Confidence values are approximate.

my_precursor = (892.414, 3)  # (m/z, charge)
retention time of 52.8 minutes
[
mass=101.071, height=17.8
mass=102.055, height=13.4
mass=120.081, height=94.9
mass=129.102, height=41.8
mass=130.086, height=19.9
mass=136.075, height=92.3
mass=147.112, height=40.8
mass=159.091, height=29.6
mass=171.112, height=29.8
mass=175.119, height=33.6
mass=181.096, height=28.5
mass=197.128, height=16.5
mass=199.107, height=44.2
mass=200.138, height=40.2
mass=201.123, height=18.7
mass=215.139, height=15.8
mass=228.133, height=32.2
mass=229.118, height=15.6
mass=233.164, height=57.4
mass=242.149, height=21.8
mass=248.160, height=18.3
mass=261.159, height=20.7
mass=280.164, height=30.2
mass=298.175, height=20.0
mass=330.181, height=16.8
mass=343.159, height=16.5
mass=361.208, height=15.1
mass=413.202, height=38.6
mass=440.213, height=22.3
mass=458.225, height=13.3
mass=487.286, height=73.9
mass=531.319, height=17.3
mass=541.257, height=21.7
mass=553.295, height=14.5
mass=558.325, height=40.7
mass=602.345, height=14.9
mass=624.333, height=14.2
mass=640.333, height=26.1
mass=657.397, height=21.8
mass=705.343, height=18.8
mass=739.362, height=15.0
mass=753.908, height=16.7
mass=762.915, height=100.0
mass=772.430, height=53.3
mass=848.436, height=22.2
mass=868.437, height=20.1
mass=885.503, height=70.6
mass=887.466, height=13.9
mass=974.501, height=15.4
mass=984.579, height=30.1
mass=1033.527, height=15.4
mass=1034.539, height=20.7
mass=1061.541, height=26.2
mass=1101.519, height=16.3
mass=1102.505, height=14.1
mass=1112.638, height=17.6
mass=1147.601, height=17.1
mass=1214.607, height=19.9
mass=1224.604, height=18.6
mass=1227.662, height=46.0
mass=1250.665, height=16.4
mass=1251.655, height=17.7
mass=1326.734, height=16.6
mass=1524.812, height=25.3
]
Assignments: 136.075 imm Y; 129.102 y1-H2O; 147.112 y1; 159.091 imm W; 1061.541 y11; 440.213 b5-H2O; 242.149 b3; 130.086 y1-NH3; 1224.604 y12; 101.071 a2; 531.319 y5; 974.501 y10; 361.208 y3; 602.345 y6; 1102.505 b12; 887.466 y9; 102.055 imm E; 458.225 b5
Assignment: GAIESGDVTGQSWYYSSDGLAGIVDK
Probability correct: 90%
Mods: none; Calculated mass: 2674.2399 Da; Intensity explained: 25%; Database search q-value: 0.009; Observed mass: 2674.220 Da

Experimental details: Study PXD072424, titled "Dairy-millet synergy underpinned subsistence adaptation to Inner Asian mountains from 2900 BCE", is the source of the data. Sample conditions: organism: Homo sapiens; material: dental calculus; extract: EDTA demineralization, FASP tryptic digest. Digestion was done with trypsin. The measurements were made on Q Exactive HF.